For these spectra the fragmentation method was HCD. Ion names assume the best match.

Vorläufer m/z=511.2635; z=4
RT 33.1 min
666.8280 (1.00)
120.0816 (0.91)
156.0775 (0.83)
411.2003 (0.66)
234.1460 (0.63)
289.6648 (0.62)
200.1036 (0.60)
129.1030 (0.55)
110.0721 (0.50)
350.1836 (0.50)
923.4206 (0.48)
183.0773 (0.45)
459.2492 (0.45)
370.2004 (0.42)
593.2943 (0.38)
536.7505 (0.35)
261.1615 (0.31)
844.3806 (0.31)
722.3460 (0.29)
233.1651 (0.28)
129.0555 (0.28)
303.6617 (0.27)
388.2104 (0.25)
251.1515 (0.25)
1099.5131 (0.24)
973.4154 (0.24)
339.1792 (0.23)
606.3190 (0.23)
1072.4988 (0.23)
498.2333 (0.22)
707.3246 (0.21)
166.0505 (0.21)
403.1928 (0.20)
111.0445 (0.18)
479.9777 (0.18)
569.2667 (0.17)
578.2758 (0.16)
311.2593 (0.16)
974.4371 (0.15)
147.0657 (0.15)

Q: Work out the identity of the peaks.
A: H immonium = 110.0721; F immonium = 120.0816; y1 = 156.0775; b2 = 251.1515; b5(2+) = 303.6617; b6(2+) = 339.1792; b3-H2O = 370.2004; b3 = 388.2104; y4 = 411.2003; b4 = 459.2492; y5 = 498.2333; y6 = 569.2667; b5 = 606.3190; y9 = 923.4206

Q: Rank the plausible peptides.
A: HLHAFANSLKPEQASPSAH, probability 99%

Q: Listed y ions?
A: y1, y4, y5, y6 and y9.

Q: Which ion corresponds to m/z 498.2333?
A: At m/z 498.2333: y5, corresponding to the last 5 residues (SPSAH), charge 1+.